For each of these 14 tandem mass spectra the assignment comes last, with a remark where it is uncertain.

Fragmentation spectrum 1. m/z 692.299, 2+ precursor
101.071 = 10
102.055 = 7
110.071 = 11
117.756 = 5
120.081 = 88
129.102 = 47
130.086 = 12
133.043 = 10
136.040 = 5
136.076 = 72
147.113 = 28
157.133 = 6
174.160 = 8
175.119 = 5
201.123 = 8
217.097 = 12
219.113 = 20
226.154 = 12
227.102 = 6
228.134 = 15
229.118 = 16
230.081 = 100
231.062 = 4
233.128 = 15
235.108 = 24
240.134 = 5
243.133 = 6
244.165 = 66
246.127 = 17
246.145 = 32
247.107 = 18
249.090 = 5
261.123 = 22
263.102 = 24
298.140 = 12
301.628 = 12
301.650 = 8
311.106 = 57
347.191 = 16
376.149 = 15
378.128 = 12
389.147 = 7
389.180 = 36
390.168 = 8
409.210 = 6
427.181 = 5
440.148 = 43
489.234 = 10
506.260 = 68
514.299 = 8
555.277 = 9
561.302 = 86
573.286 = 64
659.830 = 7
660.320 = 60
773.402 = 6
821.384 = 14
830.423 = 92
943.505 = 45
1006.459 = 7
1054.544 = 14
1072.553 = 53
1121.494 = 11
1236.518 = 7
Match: FDN(deam)GQMEPGYPK (confidence 0.99)
Order not shown by the fragments: G4-Q5, M6-E7, P8-Y10
Ions assigned: 101.071 [Q immonium], 102.055 [E immonium], 120.081 [F immonium], 129.102 [y(1)-H2O], 130.086 [y(1)-NH3], 136.076 [Y immonium], 147.113 [y(1)], 226.154 [y(2)-H2O], 235.108 [a(2)], 244.165 [y(2)], 263.102 [b(2)], 378.128 [b(3)], 389.147 [internal QME], 561.302 [y(5)], 821.384 [y(7)], 1006.459 [y(9)], 1121.494 [y(10)], 1236.518 [y(11)]

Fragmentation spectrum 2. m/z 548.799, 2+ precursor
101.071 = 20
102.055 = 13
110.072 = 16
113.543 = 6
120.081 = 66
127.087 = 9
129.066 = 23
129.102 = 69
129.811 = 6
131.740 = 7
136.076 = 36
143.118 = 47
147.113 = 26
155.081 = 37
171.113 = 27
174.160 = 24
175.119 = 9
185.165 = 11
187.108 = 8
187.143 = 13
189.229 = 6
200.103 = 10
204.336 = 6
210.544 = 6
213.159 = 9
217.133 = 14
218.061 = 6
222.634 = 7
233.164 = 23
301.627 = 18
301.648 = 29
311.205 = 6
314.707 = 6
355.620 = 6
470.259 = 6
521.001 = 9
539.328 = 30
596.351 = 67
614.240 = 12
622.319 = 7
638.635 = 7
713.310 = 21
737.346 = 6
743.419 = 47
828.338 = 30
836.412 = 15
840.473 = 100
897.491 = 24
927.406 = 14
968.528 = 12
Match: GAAGPFGPLGPR (confidence 0.99)
Order not shown by the fragments: G1-A2, P8-P11
Ions assigned: 101.071 [a(2)], 120.081 [F immonium], 129.066 [b(2)], 175.119 [y(1)], 200.103 [b(3)], 539.328 [y(5)], 596.351 [y(6)], 743.419 [y(7)], 840.473 [y(8)], 897.491 [y(9)], 968.528 [y(10)]

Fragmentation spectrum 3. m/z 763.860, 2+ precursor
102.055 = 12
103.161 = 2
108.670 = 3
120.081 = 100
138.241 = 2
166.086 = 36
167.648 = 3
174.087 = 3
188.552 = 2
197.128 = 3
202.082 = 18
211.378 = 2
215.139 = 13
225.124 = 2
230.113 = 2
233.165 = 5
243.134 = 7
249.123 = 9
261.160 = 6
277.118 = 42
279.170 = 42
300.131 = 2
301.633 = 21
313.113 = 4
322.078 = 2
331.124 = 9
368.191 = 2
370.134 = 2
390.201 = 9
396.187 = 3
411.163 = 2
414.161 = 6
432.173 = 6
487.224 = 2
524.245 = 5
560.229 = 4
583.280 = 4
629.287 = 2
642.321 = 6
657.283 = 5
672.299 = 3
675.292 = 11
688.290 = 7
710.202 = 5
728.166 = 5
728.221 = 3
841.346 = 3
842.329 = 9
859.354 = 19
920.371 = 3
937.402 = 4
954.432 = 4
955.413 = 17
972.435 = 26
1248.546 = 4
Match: NSETQQGNIFELF (confidence 0.99)
Order not shown by the fragments: N1-S2, G7-N8, F10-E11
Ions assigned: 102.055 [E immonium], 120.081 [F immonium], 166.086 [y(1)], 174.087 [a(2)], 202.082 [b(2)], 215.139 [internal EL-CO], 225.124 [internal EL-H2O], 230.113 [internal TQ], 243.134 [internal EL], 249.123 [internal FE-CO], 261.160 [y(2)-H2O], 277.118 [internal FE], 279.170 [y(2)], 300.131 [internal QGN], 313.113 [b(3)-H2O], 331.124 [b(3)], 390.201 [y(3)-H2O], 414.161 [b(4)-H2O], 432.173 [b(4)], 560.229 [b(5)], 688.290 [b(6)], 841.346 [b(8)-H2O], 842.329 [b(8)-NH3], 859.354 [b(8)], 954.432 [b(9)-H2O], 955.413 [b(9)-NH3], 972.435 [b(9)], 1248.546 [b(11)]

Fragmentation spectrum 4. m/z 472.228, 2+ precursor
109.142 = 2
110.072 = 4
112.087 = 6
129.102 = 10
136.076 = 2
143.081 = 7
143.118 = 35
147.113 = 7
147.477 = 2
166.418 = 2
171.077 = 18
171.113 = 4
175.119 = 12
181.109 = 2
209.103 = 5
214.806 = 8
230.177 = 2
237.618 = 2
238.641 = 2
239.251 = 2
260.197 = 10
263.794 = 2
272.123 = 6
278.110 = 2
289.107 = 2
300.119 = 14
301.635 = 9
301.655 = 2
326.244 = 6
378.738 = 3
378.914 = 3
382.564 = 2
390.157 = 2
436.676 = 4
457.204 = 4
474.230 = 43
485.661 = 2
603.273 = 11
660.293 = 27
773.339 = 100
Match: GLP(ox)GEP(ox)GER (confidence 0.75)
Ions assigned: 112.087 [R-NH3 immonium], 143.081 [internal P(ox)G-CO], 143.118 [a(2)], 171.077 [internal P(ox)G], 171.113 [b(2)], 175.119 [y(1)], 237.618 [y(4)^2], 300.119 [internal P(ox)GE], 457.204 [y(4)-NH3], 474.230 [y(4)], 603.273 [y(5)], 660.293 [y(6)], 773.339 [y(7)]

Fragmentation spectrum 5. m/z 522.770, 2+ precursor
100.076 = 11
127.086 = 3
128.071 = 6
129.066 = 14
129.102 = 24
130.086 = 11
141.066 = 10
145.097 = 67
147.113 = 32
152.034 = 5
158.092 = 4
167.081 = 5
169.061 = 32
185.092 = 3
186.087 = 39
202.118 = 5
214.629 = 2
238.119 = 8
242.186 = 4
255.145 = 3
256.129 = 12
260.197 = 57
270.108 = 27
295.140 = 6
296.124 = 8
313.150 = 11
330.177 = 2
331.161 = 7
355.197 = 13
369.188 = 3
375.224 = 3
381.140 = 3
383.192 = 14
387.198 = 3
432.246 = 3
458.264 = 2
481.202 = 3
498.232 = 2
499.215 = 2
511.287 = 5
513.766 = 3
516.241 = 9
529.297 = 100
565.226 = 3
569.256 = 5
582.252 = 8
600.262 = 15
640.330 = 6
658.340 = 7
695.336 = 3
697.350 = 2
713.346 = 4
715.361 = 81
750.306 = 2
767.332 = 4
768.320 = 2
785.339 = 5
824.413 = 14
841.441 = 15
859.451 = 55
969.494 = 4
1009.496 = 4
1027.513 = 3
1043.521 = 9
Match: no reliable match

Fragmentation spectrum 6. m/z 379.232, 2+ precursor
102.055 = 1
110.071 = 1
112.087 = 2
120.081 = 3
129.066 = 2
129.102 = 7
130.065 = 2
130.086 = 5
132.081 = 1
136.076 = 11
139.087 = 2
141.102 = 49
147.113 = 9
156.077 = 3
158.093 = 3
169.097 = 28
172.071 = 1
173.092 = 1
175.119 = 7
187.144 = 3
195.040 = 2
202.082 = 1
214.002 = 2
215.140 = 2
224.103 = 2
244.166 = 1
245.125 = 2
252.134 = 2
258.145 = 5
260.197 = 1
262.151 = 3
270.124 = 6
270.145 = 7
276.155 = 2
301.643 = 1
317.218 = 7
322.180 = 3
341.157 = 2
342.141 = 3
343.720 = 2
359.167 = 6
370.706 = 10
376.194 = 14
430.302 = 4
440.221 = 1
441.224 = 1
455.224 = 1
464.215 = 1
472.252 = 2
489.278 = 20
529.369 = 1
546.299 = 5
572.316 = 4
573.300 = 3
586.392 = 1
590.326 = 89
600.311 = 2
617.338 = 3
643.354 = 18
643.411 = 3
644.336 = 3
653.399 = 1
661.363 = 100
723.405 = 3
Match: NGGVIGIK (confidence 0.90)
Order not shown by the fragments: none
Ions assigned: 129.102 [y(1)-H2O], 130.086 [y(1)-NH3], 147.113 [y(1)], 172.071 [b(2)], 260.197 [y(2)], 317.218 [y(3)], 430.302 [y(4)], 529.369 [y(5)], 586.392 [y(6)], 643.411 [y(7)]

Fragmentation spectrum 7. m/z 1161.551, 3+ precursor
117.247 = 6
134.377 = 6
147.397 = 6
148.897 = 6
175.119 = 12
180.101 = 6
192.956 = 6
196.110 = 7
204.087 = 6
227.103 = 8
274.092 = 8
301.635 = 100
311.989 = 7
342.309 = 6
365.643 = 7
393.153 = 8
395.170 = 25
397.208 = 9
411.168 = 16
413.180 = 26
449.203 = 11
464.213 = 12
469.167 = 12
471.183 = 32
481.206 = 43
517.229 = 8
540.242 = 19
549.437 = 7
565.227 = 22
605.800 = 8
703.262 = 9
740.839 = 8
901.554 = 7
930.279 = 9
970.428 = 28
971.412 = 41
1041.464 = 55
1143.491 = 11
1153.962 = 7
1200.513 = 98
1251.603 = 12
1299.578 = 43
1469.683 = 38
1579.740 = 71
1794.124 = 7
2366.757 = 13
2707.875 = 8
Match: IN(deam)GEAGC(cam)PAVAPIDNVYGTLGIVGATSTQDYSDR (confidence 0.80)
Ions assigned: 175.119 [y(1)], 397.208 [internal APID], 540.242 [y(4)], 970.428 [b(10)], 971.412 [y(8)], 1041.464 [b(11)], 1143.491 [y(10)], 1200.513 [y(11)], 1251.603 [b(13)], 1299.578 [y(12)], 1469.683 [y(14)], 1579.740 [b(16)]

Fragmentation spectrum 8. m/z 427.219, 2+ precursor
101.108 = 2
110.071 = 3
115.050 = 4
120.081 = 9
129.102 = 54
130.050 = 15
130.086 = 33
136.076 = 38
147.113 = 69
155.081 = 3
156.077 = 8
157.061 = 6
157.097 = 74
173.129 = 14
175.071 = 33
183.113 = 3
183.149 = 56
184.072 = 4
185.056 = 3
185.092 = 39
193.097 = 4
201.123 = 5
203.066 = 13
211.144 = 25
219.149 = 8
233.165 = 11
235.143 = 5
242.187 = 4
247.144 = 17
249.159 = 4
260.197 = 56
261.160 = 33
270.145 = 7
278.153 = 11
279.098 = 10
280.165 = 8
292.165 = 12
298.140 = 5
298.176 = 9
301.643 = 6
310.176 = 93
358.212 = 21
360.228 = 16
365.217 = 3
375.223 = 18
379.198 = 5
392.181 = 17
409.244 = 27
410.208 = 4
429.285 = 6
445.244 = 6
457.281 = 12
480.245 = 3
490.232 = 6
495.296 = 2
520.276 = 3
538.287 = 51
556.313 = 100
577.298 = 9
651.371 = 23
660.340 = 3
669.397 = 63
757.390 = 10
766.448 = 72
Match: DSIYDLK (confidence 0.99)
Order not shown by the fragments: D1-S2
Ions assigned: 101.108 [K immonium], 129.102 [y(1)-H2O], 130.086 [y(1)-NH3], 136.076 [Y immonium], 147.113 [y(1)], 175.071 [a(2)], 185.056 [b(2)-H2O], 203.066 [b(2)], 242.187 [y(2)-H2O], 260.197 [y(2)], 298.140 [b(3)-H2O], 375.223 [y(3)], 392.181 [internal IYD], 520.276 [y(4)-H2O], 538.287 [y(4)], 651.371 [y(5)]

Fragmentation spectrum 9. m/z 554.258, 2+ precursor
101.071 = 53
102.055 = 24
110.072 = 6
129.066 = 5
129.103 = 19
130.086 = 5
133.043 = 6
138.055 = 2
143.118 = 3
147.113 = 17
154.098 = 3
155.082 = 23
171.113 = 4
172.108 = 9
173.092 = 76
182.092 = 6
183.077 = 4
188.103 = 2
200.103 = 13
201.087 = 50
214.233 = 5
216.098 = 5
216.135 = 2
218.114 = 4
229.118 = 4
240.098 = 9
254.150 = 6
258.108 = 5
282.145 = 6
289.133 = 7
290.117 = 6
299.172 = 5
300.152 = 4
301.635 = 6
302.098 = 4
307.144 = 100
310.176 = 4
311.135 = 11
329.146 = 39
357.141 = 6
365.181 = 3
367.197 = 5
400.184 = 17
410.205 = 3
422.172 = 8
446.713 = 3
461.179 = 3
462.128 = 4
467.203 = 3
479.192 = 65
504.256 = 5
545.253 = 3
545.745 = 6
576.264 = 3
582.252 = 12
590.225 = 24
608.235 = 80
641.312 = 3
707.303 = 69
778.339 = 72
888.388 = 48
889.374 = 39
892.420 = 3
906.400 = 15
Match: NTNHHHGYK (confidence 0.85)
Order not shown by the fragments: N1-T2, N3-H4
Ions assigned: 110.072 [H immonium], 129.103 [y(1)-H2O], 130.086 [y(1)-NH3], 147.113 [y(1)], 188.103 [a(2)], 216.098 [b(2)], 310.176 [y(2)], 367.197 [y(3)], 446.713 [y(7)^2], 467.203 [b(4)], 504.256 [y(4)], 545.253 [precursor-H2O^2], 545.745 [precursor-NH3^2], 641.312 [y(5)], 892.420 [y(7)]

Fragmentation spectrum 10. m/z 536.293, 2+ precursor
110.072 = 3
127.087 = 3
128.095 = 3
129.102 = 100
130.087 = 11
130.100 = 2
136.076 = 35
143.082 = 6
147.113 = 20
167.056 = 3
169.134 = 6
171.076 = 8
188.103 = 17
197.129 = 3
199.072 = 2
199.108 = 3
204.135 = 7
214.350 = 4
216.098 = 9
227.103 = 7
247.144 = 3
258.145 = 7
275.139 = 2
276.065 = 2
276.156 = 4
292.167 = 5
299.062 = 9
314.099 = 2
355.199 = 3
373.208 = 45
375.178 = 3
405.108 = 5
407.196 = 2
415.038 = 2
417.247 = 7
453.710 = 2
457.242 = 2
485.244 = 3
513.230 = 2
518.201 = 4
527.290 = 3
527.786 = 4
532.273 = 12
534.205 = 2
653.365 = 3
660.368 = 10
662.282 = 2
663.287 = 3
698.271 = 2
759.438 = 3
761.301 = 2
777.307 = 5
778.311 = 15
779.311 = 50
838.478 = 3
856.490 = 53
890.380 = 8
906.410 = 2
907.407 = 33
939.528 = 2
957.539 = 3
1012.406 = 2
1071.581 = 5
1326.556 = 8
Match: NTPVKN(deam)NVGK (confidence 0.98)
Order not shown by the fragments: N7-V8
Ions assigned: 129.102 [y(1)-H2O], 130.087 [y(1)-NH3], 147.113 [y(1)], 188.103 [a(2)], 199.072 [b(2)-NH3], 204.135 [y(2)], 216.098 [b(2)], 417.247 [y(4)], 457.242 [internal VKN(deam)N], 527.290 [precursor-H2O^2], 527.786 [precursor-NH3^2], 532.273 [y(5)], 653.365 [internal PVKN(deam)NV], 660.368 [y(6)], 759.438 [y(7)], 856.490 [y(8)], 939.528 [y(9)-H2O], 957.539 [y(9)], 1071.581 [precursor]

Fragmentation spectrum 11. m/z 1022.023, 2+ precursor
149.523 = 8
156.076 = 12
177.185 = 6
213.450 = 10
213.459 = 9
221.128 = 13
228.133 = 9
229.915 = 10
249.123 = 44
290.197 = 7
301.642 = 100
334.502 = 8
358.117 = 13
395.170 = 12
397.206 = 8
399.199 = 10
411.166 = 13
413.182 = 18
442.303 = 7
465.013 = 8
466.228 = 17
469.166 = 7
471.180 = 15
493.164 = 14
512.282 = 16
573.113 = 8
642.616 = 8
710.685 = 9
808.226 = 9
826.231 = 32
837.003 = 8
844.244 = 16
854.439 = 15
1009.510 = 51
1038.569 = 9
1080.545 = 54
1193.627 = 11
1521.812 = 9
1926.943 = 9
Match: TFIC(cam)GGTLIAPDWVITAAH (confidence 0.90)
Order not shown by the fragments: T1-F2, I3-C4, G5-L8, P11-V14, T16-A18
Ions assigned: 156.076 [y(1)], 221.128 [a(2)], 249.123 [b(2)], 397.206 [internal IAPD], 399.199 [y(4)], 512.282 [y(5)], 1009.510 [y(9)], 1080.545 [y(10)], 1193.627 [y(11)], 1521.812 [y(15)]

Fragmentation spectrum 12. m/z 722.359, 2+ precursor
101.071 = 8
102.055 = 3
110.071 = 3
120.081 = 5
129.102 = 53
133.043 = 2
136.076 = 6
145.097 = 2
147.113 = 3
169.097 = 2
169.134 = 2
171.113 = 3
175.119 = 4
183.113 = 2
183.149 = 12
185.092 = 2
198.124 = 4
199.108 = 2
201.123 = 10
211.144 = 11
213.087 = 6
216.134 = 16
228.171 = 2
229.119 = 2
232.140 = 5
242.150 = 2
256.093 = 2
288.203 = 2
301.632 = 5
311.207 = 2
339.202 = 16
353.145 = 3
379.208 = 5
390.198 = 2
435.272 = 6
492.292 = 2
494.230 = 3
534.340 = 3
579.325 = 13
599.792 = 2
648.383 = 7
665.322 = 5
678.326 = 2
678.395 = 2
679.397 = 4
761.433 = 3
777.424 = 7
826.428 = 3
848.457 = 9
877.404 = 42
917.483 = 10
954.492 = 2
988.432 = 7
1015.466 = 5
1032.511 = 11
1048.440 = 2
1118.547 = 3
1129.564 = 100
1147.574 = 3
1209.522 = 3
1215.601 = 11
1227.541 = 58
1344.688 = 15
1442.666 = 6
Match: EVPLQPDFQNEK (confidence 0.99)
Order not shown by the fragments: E1-V2, L4-Q5, P6-D7, F8-Q9, N10-E11
Ions assigned: 101.071 [Q immonium], 102.055 [a(1)], 120.081 [F immonium], 129.102 [y(1)-H2O], 147.113 [y(1)], 201.123 [a(2)], 229.119 [b(2)], 390.198 [y(3)], 494.230 [y(8)-H2O^2], 599.792 [y(10)-NH3^2], 665.322 [y(5)], 877.404 [y(7)], 988.432 [y(8)-NH3], 1118.547 [y(9)], 1215.601 [y(10)]

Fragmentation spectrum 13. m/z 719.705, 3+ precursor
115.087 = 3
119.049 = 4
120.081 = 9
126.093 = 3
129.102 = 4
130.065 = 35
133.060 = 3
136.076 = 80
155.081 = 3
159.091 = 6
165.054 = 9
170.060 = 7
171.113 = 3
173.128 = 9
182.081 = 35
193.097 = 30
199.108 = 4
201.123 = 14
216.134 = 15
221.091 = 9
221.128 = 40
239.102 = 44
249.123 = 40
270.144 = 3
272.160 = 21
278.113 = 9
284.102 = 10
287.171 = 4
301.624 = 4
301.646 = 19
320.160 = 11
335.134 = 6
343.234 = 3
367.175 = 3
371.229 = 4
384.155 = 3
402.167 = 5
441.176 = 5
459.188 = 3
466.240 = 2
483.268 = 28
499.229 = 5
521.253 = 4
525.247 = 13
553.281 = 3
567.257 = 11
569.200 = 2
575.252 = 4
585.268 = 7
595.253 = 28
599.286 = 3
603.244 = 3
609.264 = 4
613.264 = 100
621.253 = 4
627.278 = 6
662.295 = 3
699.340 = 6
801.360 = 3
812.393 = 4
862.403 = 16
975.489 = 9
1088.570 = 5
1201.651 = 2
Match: SLAVPGMDNALLIYSEPPNR (confidence 0.90)
Order not shown by the fragments: S1-L2, P5-A10, S15-E16, P17-R20
Ions assigned: 136.076 [Y immonium], 173.128 [a(2)], 201.123 [b(2)], 272.160 [b(3)], 343.234 [a(4)], 371.229 [b(4)], 466.240 [y(4)-NH3], 483.268 [y(4)], 699.340 [y(6)], 862.403 [y(7)], 975.489 [y(8)], 1088.570 [y(9)], 1201.651 [y(10)]

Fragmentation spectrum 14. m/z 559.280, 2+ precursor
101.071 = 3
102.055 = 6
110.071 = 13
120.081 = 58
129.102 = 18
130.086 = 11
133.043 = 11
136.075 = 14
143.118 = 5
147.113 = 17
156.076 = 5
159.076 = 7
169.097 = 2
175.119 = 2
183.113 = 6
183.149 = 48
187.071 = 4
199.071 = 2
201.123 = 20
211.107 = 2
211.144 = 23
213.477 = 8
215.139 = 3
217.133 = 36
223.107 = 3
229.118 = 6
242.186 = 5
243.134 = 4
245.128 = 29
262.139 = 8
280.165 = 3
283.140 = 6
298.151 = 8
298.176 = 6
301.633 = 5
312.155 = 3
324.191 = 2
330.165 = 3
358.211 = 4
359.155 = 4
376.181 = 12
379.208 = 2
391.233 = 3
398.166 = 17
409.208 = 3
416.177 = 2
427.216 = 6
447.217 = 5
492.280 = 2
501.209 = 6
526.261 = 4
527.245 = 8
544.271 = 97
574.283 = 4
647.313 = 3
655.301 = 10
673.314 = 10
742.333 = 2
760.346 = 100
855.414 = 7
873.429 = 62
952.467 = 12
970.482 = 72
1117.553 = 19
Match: FPLSEPANDK (confidence 0.99)
Order not shown by the fragments: none
Ions assigned: 102.055 [E immonium], 120.081 [F immonium], 129.102 [y(1)-H2O], 130.086 [y(1)-NH3], 147.113 [y(1)], 169.097 [internal PA], 183.113 [internal LS-H2O], 183.149 [internal PL-CO], 201.123 [internal LS], 211.144 [internal PL], 217.133 [a(2)], 245.128 [b(2)], 262.139 [y(2)], 280.165 [internal PLS-H2O], 283.140 [internal PAN], 298.176 [internal PLS], 312.155 [internal LSE-H2O], 330.165 [internal LSE], 358.211 [b(3)], 359.155 [y(3)-NH3], 376.181 [y(3)], 398.166 [internal PAND], 427.216 [internal PLSE], 447.217 [y(4)], 526.261 [y(5)-H2O], 527.245 [y(5)-NH3], 544.271 [y(5)], 574.283 [b(5)], 655.301 [y(6)-H2O], 673.314 [y(6)], 742.333 [y(7)-H2O], 760.346 [y(7)], 855.414 [y(8)-H2O], 873.429 [y(8)], 952.467 [y(9)-H2O], 970.482 [y(9)], 1117.553 [precursor]

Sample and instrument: The sample under study is from Xenopus laevis. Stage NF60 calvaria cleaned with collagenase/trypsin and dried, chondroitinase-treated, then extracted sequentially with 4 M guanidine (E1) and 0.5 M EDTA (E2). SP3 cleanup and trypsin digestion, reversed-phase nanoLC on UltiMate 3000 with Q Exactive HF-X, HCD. Peptides were produced with trypsin as the protease. What were the spectra measured on? Q Exactive HF-X. Fragment m/z values are singly charged equivalents where a charge could be assigned, and as recorded otherwise.